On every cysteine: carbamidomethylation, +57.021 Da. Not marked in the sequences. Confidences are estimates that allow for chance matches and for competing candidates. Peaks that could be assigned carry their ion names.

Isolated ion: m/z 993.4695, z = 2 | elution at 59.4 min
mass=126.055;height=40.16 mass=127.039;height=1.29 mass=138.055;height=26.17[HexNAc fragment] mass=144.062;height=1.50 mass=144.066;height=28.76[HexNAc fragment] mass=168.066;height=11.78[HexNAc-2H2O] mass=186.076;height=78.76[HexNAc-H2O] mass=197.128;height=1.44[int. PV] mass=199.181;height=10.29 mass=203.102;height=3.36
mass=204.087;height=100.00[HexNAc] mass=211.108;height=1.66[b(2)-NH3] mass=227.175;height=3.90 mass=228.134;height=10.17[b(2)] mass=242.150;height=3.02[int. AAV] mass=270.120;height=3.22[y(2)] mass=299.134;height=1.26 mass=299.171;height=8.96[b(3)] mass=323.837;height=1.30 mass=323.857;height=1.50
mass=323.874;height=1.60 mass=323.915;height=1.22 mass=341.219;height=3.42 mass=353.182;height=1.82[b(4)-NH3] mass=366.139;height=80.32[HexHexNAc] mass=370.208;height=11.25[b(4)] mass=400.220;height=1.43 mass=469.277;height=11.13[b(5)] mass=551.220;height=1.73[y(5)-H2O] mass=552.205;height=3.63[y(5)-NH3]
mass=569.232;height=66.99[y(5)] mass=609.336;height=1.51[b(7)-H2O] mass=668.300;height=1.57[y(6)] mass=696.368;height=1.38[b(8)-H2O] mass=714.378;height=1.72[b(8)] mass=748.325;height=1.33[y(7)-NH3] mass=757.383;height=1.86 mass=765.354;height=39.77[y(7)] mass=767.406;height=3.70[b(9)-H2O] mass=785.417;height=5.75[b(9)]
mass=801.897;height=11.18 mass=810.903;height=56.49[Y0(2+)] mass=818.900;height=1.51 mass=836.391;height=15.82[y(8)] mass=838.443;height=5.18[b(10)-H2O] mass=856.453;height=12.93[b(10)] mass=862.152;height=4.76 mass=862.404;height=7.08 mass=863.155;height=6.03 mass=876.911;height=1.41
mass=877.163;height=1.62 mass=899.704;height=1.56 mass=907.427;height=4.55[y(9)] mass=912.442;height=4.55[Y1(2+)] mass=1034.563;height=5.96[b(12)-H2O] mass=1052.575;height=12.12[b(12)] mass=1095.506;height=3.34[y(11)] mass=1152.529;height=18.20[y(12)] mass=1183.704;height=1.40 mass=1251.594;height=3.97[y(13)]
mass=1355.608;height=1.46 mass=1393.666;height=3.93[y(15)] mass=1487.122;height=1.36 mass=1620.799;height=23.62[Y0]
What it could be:
1) VQAAVGTSAAPVPSDNH with O-linked sugar of composition HexNAc1Hex1 (+365.132 Da); the site is not settled: 0.90
Observed mass: 1984.924 Da

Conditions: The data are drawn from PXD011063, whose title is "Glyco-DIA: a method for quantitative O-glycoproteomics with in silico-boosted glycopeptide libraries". This sample is of Homo sapiens origin. Experimental condition: material: serum; depletion: top 12 abundant proteins depleted; extract: Jacalin lectin enrichment (T/Tn glycopeptides), high-pH fractionated. Enzyme used for proteolysis: trypsin. Acquisition details: instrument Orbitrap Fusion, fragmentation HCD.